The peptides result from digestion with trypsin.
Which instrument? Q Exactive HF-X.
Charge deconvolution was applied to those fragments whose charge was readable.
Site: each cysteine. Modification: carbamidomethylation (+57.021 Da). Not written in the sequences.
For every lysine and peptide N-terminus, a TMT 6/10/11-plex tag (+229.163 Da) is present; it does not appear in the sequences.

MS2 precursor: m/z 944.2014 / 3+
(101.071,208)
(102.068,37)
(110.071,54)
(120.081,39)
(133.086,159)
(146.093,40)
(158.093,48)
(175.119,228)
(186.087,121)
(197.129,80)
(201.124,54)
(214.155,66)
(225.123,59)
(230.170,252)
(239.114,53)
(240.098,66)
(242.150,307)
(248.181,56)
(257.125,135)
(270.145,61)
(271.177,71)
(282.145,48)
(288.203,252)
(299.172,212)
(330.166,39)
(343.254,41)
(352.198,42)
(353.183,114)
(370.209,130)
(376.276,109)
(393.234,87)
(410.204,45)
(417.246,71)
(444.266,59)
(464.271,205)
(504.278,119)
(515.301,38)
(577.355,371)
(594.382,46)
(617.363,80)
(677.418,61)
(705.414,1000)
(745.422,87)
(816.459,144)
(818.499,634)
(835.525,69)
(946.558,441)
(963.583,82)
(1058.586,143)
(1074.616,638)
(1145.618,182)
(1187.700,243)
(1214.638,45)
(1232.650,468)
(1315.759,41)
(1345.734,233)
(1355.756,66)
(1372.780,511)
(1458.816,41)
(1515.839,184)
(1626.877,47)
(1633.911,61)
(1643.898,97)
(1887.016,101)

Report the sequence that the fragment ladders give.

Precursor neutral mass is 2829.582 Da (m/z 944.2014, charge state 3+).

In the y series, reading runs from the C-terminus and begins at water plus a proton (19.018):
y1 175.119: +156.101 = R
y2 288.203: +113.084 = L/I
y3 417.246: +129.043 = E
y4 504.278: +87.032 = S
y5 617.363: +113.085 = L/I
y6 745.422: +128.059 = Q
y7 816.459: +71.037 = A
y9 1058.586: +242.127 = a gap (could be E + L/I, in either order)
y10 1145.618: +87.032 = S
y11 1232.650: +87.032 = S
y12 1345.734: +113.084 = L/I
y13 1458.816: +113.082 = L/I
y14 1515.839: +57.023 = G
y15 1643.898: +128.059 = Q
What is left from the last y ion to MH+: 1186.69 = residues not identified by this step

b series (read from the N-terminus; start 1.007, a proton):
b1 393.234: +392.227 = Y with the terminal +229.16
b2 464.271: +71.037 = A
b3 577.355: +113.084 = L/I
b4 705.414: +128.059 = Q
b5 818.499: +113.085 = L/I
b6 946.558: +128.059 = Q
b7 1074.616: +128.058 = Q
b8 1187.700: +113.084 = L/I
b9 1315.759: +128.059 = Q
b10 1372.780: +57.021 = G

Together the steps give YALQLQQLQGLLSS{242.127}AQLSELR, with each open stretch written as its mass. Leu and Ile weigh the same, so both are written L.

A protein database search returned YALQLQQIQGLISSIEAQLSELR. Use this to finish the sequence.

IE accounts for the 242.127 gap (calc. 242.127).
Total: 2829.580 Da calculated, 2829.582 Da from the precursor.

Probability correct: 0.99
Fragment matches: 101.07 [immonium Q] | 158.09 [y1-NH3] | 175.12 [y1] | 186.09 [QG internal] | 201.12 [IS internal] | 214.16 [LQ-CO internal] | 230.17 [tag ion] | 242.15 [LQ internal] | 257.13 [QQ internal] | 271.18 [y2-NH3] | 288.20 [y2] | 299.17 [IQG internal] | 330.17 [SIE internal] | 370.21 [QLQ internal] | 393.23 [b1] | 417.25 [y3] | 464.27 [b2] | 504.28 [y4] | 577.36 [b3] | 617.36 [y5] | 677.42 [a4] | 705.41 [b4] | 745.42 [y6] | 816.46 [y7] | 818.50 [b5] | 946.56 [b6] | 1058.59 [y9] | 1074.62 [b7] | 1145.62 [y10] | 1187.70 [b8] | 1214.64 [y11-H2O] | 1232.65 [y11] | 1315.76 [b9] | 1345.73 [y12] | 1355.76 [b10-NH3] | 1372.78 [b10] | 1458.82 [y13] | 1515.84 [y14] | 1626.88 [y15-NH3] | 1643.90 [y15]